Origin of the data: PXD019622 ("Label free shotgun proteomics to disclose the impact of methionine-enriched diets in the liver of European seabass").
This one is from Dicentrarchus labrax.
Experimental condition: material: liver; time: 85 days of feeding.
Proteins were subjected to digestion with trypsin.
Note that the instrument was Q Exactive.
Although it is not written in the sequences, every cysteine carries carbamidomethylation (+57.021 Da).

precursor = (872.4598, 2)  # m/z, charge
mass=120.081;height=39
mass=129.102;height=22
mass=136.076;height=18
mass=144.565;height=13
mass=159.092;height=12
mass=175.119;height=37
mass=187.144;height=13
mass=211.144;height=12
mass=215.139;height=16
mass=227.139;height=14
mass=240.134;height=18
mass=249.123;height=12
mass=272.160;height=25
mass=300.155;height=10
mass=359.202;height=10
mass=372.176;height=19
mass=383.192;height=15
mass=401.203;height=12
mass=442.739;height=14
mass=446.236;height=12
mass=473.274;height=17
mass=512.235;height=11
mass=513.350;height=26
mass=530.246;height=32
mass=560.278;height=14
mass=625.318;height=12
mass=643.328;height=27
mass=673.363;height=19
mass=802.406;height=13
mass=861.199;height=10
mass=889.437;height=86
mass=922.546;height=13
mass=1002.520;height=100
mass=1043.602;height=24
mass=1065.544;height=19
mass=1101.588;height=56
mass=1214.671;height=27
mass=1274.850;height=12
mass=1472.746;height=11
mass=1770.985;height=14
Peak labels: y1+ = 175.119 | b3+ = 272.160 | int GLE = 300.155 | y3+ = 359.202 | int LEE = 372.176 | b4-H2O+ = 383.192 | b4+ = 401.203 | y4+ = 446.236 | b5-H2O+ = 512.235 | b5+ = 530.246 | y5+ = 560.278 | b6-H2O+ = 625.318 | b6+ = 643.328 | y6+ = 673.363 | y7+ = 802.406 | y8+ = 889.437 | y9+ = 1002.520 | y10+ = 1101.588 | y11+ = 1214.671 | y13+ = 1472.746
Candidate: TGLEELVLSEINSPSR
Estimated confidence: almost certain
Alternative assignments: -
Elemental formula: C74H126N20O28 | Error: +0.0 ppm | Explained intensity: 62% | Backbone bonds with an ion: 12 of 15 | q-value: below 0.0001 | Species: Dicentrarchus labrax | Observed mass: 1742.905 Da | Order taken from the database: T1-L3, P14-S15